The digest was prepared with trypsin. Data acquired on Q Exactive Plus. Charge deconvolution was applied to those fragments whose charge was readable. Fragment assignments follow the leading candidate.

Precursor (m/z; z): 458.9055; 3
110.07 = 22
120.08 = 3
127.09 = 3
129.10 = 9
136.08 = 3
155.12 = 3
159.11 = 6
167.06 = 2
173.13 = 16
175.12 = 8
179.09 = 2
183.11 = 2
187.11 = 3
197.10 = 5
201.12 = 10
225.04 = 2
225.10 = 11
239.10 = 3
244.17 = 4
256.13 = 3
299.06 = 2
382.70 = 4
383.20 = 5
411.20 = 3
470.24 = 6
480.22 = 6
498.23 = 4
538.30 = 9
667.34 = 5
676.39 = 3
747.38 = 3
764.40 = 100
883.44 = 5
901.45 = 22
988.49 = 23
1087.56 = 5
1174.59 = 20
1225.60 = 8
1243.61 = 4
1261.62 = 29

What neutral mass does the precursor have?
1373.695 Da, i.e. (m/z − 1.00728) × 3.

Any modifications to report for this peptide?
None.

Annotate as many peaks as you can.
110.07 [imm(H)]; 136.08 [imm(Y)]; 159.11 [int(SV-CO)]; 173.13 [a2]; 175.12 [y1]; 183.11 [b2-H2O]; 187.11 [int(SV)]; 197.10 [int(SH-CO)]; 201.12 [b2]; 225.10 [int(SH)]; 382.70 [y6²⁺]; 411.20 [int(SVSH)]; 538.30 [y4]; 667.34 [y5]; 764.40 [y6]; 883.44 [y7-H2O]; 901.45 [y7]; 988.49 [y8]; 1087.56 [y9]; 1174.59 [y10]; 1243.61 [y11-H2O]; 1261.62 [y11]

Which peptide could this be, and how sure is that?
LSSVSHPEYVTR [high, 99%]

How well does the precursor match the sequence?
Calc. m/z 458.9053, error +0.5 ppm.

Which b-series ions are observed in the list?
b2.